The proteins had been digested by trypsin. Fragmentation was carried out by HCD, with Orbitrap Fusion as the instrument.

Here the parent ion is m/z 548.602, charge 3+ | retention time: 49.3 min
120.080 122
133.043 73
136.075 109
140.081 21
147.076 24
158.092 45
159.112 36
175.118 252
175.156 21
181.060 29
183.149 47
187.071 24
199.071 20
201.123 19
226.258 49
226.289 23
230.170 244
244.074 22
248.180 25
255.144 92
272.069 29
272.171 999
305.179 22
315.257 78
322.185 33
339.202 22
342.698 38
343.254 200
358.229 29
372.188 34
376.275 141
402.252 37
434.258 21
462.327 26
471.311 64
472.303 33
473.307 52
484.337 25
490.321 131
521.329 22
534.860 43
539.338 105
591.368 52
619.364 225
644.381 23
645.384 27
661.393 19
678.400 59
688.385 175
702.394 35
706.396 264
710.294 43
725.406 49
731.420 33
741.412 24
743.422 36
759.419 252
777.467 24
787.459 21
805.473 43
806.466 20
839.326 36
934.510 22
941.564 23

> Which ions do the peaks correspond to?
120.080 -> imm F, 133.043 -> imm C(cam), 136.075 -> imm Y, 158.092 -> y1-NH3, 175.118 -> y1, 230.170 -> intact tag, 255.144 -> y2-NH3, 272.171 -> y2, 315.257 -> a1, 343.254 -> b1, 462.327 -> a2, 490.321 -> b2, 591.368 -> a3, 619.364 -> b3, 678.400 -> a4, 688.385 -> b4-H2O, 706.396 -> b4, 710.294 -> y5, 787.459 -> b5-H2O, 839.326 -> y6, 934.510 -> b6

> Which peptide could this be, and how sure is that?
[+229.1629]-LFESVEC[+57.0215]YDPR
Confidence: 0.99

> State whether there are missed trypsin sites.
None.

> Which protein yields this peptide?
Gigaxonin (GAN, Q9H2C0), residues 434 to 444.

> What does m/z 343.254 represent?
m/z 343.254 is due to b1, that is, the first residue (L), charge 1+.